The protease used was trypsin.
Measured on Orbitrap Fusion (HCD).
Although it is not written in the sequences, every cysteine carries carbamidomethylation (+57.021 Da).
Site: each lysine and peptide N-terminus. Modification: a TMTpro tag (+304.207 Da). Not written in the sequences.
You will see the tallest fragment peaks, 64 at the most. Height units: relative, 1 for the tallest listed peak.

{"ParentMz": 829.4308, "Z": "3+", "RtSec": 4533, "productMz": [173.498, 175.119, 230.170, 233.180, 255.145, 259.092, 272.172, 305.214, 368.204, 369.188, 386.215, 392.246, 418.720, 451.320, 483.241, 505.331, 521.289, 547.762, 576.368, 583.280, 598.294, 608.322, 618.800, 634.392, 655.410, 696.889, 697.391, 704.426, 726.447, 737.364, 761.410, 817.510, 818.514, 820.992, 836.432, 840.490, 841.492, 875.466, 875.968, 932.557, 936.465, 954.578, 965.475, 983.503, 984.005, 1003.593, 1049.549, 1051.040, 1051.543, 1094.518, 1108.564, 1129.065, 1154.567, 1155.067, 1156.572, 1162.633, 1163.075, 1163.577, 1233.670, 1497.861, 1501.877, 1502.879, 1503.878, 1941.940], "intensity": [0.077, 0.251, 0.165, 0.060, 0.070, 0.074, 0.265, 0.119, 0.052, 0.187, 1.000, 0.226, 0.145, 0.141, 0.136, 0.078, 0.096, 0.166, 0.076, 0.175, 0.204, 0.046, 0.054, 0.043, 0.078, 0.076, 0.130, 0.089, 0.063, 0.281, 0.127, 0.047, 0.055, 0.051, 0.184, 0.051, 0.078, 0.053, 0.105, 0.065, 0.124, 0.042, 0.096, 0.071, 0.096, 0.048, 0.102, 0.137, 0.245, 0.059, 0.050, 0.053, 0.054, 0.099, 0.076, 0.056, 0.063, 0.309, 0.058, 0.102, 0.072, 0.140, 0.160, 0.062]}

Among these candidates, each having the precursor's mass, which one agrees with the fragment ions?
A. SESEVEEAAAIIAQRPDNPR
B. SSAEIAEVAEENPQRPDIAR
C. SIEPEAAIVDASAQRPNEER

Answer A: SESEVEEAAAIIAQRPDNPR. Number of matched b and y ions: 16 for A, 4 for B and 4 for C.

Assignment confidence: near certain, 99%
Marked peaks: 386.22 (y3), 737.36 (b4), 272.17 (y2), 175.12 (y1), 1051.54 (b17 2+ isotope), 392.25 (b1), 598.29 (y5), 369.19 (y3-NH3), 836.43 (b5), 1051.04 (b17 2+), 761.41 (y14 2+), 936.47 (y8-NH3), 305.21 (tag ion), 875.97 (y16 2+ isotope), 1049.55 (y9-NH3), 965.48 (b6), 521.29 (b2), 984.01 (y18 2+ isotope), 696.89 (y13 2+), 259.09 (int(EE)), 983.50 (y18 2+), 255.15 (y2-NH3), 1094.52 (b7), 1233.67 (y11-NH3), 1162.63 (y10-NH3), 875.47 (y16 2+), 368.20 (y3-H2O), 608.32 (b3)